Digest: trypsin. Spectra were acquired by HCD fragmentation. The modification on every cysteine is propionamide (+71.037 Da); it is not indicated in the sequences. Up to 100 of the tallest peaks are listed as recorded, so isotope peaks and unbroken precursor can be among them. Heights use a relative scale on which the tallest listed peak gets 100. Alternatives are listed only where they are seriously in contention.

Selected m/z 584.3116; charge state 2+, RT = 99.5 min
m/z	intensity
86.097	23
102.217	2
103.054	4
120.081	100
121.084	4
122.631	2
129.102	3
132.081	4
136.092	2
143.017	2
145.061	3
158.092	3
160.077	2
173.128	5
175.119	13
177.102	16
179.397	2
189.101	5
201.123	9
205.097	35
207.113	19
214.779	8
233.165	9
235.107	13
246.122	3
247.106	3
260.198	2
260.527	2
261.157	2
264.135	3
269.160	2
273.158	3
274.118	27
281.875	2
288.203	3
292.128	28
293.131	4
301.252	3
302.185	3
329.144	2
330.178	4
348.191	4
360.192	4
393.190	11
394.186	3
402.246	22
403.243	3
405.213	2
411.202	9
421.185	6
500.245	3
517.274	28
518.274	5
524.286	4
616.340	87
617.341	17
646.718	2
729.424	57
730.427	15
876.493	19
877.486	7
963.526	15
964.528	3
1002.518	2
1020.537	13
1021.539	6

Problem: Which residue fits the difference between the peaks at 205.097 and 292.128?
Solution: The gap is 87.031, which matches serine (S), residue mass 87.032.

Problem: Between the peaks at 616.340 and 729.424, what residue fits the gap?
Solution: The residue mass of leucine or isoleucine (L/I) is 113.084, which matches the gap of 113.084.

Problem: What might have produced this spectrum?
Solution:
#1 FGSFIVDNLR (99%)

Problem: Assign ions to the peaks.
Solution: 86.097 -> immonium L/I, 120.081 -> immonium F, 121.084 -> immonium F isotope, 145.061 -> internal-GS, 158.092 -> y1-NH3, 175.119 -> y1, 177.102 -> a2, 205.097 -> b2, 207.113 -> internal-SF-CO, 235.107 -> internal-SF, 264.135 -> a3, 274.118 -> b3-H2O, 288.203 -> y2, 292.128 -> b3, 293.131 -> b3 isotope, 329.144 -> internal-VDN, 330.178 -> internal-SFI-H2O, 348.191 -> internal-SFI, 402.246 -> y3, 405.213 -> internal-GSFI, 421.185 -> b4-H2O, 500.245 -> y4-NH3, 517.274 -> y4, 518.274 -> y4 isotope, 616.340 -> y5, 617.341 -> y5 isotope, 729.424 -> y6, 730.427 -> y6 isotope, 876.493 -> y7, 963.526 -> y8, 964.528 -> y8 isotope, 1020.537 -> y9, 1021.539 -> y9 isotope

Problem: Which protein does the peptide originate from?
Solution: Acetyl-CoA carboxylase (PANT1444_LOCUS14218, A0A7S0HNJ0, Phaeocystis antarctica), residues 1965 to 1974.

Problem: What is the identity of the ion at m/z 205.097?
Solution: m/z 205.097 is labelled b2, which refers to the first 2 residues (FG), charge 1+.

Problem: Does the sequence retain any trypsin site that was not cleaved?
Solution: The peptide contains none.